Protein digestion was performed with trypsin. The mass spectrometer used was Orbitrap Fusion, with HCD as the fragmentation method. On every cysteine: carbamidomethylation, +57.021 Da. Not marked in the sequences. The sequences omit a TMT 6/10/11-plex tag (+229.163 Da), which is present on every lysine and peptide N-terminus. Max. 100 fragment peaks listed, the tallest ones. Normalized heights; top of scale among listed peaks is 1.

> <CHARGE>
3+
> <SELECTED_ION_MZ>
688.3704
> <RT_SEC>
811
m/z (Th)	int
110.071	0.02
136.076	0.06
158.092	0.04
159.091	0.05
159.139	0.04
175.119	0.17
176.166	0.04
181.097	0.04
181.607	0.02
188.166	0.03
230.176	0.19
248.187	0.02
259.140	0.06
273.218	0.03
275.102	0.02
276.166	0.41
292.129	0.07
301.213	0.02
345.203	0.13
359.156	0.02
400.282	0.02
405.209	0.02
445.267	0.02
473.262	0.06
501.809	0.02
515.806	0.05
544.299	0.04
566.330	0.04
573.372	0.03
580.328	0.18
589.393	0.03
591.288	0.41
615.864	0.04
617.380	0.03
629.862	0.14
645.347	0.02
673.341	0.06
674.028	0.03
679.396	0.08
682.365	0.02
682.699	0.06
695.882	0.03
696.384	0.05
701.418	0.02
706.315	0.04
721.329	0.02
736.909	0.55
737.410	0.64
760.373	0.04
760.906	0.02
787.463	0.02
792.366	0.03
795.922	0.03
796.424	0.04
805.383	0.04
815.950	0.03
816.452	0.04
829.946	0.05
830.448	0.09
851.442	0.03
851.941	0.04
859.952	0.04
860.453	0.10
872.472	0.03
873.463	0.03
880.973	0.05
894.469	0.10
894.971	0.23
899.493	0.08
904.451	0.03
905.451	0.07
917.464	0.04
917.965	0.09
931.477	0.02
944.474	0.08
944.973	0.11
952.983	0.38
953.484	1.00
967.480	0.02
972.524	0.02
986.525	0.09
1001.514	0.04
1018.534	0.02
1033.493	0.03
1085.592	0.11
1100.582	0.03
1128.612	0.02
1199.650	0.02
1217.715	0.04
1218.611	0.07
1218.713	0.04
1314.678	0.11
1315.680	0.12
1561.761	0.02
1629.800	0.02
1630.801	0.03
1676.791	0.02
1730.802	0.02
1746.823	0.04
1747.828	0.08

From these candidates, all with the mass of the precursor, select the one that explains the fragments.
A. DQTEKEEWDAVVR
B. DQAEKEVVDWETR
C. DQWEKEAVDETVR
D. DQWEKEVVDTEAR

Candidate B. b and y ions matched: 6 for A, 23 for B, 6 for C and 7 for D.

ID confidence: firm
Annotated peaks: 158.092 [y1-NH3]; 159.091 [W immonium]; 175.119 [y1]; 259.140 [y2-NH3]; 276.166 [y2]; 345.203 [b1]; 405.209 [y3]; 445.267 [a2]; 473.262 [b2]; 515.806 [b5(2+)]; 544.299 [b3]; 580.328 [b6(2+)]; 591.288 [y4]; 629.862 [b7(2+)]; 645.347 [a4]; 673.341 [b4]; 679.396 [b8(2+)]; 682.365 [p-H2O(3+)]; 682.699 [p-NH3(3+)]; 695.882 [y9(2+)]; 696.384 [y9(2+) 13C]; 706.315 [y5]; 736.909 [b9(2+)]; 737.410 [b9(2+) 13C]; 795.922 [y11(2+)]; 796.424 [y11(2+) 13C]; 805.383 [y6]; 829.946 [b10(2+)]; 830.448 [b10(2+) 13C]; 851.442 [y12-NH3(2+)]; 851.941 [y12-NH3(2+) 13C]; 859.952 [y12(2+)]; 894.469 [b11(2+)]; 904.451 [y7]; 944.973 [b12(2+)]; 1033.493 [y8]